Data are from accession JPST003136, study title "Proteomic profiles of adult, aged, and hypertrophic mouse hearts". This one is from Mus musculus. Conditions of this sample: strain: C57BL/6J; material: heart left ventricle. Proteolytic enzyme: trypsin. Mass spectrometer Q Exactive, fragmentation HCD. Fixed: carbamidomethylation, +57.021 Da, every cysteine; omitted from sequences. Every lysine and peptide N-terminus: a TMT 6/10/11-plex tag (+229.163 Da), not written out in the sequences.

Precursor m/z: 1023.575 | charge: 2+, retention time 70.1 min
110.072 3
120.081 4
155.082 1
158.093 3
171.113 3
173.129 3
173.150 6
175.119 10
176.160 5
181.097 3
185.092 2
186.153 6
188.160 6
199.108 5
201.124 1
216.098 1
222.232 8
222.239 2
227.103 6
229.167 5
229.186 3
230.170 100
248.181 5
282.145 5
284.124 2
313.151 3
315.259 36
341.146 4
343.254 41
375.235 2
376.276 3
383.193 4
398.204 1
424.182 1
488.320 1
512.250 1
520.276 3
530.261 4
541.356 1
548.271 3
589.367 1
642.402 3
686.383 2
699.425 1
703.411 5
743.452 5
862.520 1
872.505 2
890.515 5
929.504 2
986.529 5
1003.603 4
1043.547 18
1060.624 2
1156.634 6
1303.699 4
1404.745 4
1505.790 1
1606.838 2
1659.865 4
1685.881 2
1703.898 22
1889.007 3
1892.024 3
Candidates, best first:
  LPTTTFIGGPENTLSLR | 0.99
PTMs: only the fixed ones
Bonds covered: 14 of 16
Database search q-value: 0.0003
Protein match: 2-oxoglutarate dehydrogenase-like, mitochondrial (Ogdhl, E9Q7L0)
Protein positions: 194-210
Protein's organism: Mus musculus
Measured neutral mass: 2045.135 Da
Order taken from the database: P10-E11, S15-L16
Peak assignments: 175.119 = y1, 375.235 = y3, 488.320 = y4, 589.367 = y5, 703.411 = y6, 929.504 = y8, 986.529 = y9, 1043.547 = y10, 1156.634 = y11, 1303.699 = y12, 1404.745 = y13, 1505.790 = y14, 1606.838 = y15, 1703.898 = y16, 343.254 = b1, 541.356 = b3, 642.402 = b4, 743.452 = b5, 890.515 = b6, 1003.603 = b7, 1060.624 = b8, 158.093 = y1-NH3, 686.383 = y6-NH3, 1685.881 = y16-H2O, 872.505 = b6-H2O, 315.259 = a1, 862.520 = a6, 155.082 = internal GP, 171.113 = internal IG, 173.129 = internal LS-CO, 181.097 = internal PT-H2O, 199.108 = internal PT, 201.124 = internal LS, 216.098 = internal NT, 227.103 = internal PE, 284.124 = internal GPE, 341.146 = internal PEN, 548.271 = internal PTTTF, 120.081 = immonium F, 230.170 = cleaved tag